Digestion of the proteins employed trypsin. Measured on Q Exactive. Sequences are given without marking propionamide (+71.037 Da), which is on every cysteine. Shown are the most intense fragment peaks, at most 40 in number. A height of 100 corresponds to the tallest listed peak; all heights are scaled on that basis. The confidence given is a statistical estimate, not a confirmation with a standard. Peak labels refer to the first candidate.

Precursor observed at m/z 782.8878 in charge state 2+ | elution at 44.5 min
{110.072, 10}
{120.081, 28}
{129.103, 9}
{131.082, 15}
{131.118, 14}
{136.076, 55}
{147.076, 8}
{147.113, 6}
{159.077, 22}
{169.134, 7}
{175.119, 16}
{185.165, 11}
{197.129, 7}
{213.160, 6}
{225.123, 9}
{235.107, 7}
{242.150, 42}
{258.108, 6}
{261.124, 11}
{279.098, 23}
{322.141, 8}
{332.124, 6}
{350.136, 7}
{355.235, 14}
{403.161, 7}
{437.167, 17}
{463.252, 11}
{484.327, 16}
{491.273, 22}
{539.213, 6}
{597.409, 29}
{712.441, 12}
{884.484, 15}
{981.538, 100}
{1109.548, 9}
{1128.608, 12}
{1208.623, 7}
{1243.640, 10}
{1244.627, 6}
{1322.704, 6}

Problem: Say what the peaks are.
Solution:
mz,ion
175.119,y1
484.327,y4
597.409,y5
712.441,y6
884.484,y8
981.538,y9
491.273,y9++
1128.608,y10
1243.640,y11
159.077,b2
322.141,b3
437.167,b4
131.082,a2
169.134,internal PV-CO
185.165,internal VI-CO
197.129,internal PV
213.160,internal VI
235.107,internal AY
279.098,internal YD
350.136,internal AYD
120.081,F immonium
136.076,Y immonium

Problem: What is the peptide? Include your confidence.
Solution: SAYDFPGDDLPVIR - 99%

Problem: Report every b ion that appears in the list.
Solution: b2, b3 and b4.

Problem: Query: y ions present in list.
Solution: y1, y4, y5, y6, y8, y9, y10 and y11.

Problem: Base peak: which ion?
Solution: It is y9 at m/z 981.538: the last 9 residues (PGDDLPVIR), charge 1+.